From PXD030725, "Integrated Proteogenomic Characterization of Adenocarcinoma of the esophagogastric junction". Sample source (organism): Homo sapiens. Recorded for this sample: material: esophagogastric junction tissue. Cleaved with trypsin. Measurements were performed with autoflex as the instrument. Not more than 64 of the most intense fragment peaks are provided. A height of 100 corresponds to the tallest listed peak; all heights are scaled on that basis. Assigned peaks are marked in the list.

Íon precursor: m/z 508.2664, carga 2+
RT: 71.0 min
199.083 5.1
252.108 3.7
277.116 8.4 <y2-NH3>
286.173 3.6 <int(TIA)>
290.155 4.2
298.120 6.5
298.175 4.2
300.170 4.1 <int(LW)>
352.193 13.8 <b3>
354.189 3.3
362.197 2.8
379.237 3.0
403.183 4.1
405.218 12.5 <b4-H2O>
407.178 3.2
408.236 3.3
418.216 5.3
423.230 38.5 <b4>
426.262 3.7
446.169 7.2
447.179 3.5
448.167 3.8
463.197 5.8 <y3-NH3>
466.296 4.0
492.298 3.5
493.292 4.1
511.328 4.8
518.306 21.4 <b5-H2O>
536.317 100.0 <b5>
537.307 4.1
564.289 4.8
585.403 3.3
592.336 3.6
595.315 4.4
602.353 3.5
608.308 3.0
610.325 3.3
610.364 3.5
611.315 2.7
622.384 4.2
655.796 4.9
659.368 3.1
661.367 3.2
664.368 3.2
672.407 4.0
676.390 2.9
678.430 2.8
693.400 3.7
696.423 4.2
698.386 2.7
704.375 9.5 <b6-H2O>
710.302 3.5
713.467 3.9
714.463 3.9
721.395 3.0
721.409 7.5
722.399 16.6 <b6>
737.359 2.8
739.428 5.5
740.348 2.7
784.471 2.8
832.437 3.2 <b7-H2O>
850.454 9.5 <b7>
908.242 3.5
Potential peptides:
  HTIALWQF - fairly confident, 95%
Theoretical neutral mass: 1014.5287 Da
Bonds covered: 5 of 7
Source protein: E3 ubiquitin-protein ligase RNF213 (RNF213, Q63HN8)
Taxon: Homo sapiens
Observed mass: 1014.518 Da
Specificity: one end was not made by the enzyme
Stretches of unproven order: H1-I3